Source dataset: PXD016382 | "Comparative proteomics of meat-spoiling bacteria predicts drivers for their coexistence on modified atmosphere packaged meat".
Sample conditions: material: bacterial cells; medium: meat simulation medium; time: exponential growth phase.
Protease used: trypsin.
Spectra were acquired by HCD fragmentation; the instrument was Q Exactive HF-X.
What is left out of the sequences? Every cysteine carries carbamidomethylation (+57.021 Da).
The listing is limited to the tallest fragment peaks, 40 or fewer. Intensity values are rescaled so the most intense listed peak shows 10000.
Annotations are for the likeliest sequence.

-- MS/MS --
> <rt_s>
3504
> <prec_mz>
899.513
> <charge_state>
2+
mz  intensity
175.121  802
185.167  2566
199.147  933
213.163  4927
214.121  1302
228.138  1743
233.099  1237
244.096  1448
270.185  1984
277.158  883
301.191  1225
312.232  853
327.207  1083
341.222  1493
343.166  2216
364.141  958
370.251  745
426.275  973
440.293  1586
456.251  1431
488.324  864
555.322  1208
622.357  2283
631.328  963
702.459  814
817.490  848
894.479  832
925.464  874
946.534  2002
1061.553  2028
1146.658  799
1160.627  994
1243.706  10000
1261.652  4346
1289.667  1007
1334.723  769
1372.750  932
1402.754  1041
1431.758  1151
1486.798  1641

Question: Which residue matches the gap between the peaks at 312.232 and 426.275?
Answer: Gap of 114.043 observed, consistent with residue mass 114.043 for asparagine (N).

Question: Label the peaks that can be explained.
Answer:
y1+: 175.121
a2+: 185.167
b2+: 213.163
internal VN: 214.121
internal NE: 244.096
b3+: 312.232
internal LVN: 327.207
internal VNE: 343.166
b4+: 426.275
internal LVNE: 456.251
y4+: 488.324
b5+: 555.322
y11++: 622.357
y6+: 702.459
y7+: 817.490
y8+: 946.534
y10+: 1146.658
y11+: 1243.706
y12+: 1372.750
y13+: 1486.798

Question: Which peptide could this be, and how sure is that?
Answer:
- VLVNEPTVEDTISILR - 99%
Probably co-isolated: LGAGVLEVGGLCVIGTER [z=2] - y10+ 1061.553, y11+ 1160.627, y12+ 1289.667, y13+ 1402.754